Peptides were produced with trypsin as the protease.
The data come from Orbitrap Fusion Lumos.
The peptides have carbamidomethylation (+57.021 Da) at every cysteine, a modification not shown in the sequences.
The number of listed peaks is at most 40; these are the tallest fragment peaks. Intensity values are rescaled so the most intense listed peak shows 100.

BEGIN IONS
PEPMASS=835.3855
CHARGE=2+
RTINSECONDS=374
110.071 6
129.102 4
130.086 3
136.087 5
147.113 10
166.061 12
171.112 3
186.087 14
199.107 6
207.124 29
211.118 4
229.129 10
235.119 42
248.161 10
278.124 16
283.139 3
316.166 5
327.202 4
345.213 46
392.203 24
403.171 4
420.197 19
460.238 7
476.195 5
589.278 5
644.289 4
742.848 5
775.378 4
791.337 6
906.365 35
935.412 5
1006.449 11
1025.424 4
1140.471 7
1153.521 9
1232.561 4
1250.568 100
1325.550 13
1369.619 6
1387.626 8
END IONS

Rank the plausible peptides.
1) ANPHPFACSVEDPTK - high, 99%

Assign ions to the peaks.
1250.568 (y11), 345.213 (y3), 235.119 (int PH), 207.124 (int PH-CO), 392.203 (a4), 420.197 (b4), 186.087 (b2), 1325.550 (b12), 1006.449 (y9), 248.161 (y2), 147.113 (y1), 1153.521 (y10), 1387.626 (y12), 460.238 (y4), 1369.619 (y12-H2O), 110.071 (immonium H), 199.107 (int PT), 476.195 (int PFAC), 589.278 (y5), 742.848 (y13(2+)), 935.412 (y8), 316.166 (int PFA), 775.378 (y7), 327.202 (y3-H2O), 403.171 (b4-NH3), 129.102 (y1-H2O), 1232.561 (y11-H2O), 283.139 (b3), 130.086 (y1-NH3), 171.112 (int PT-CO)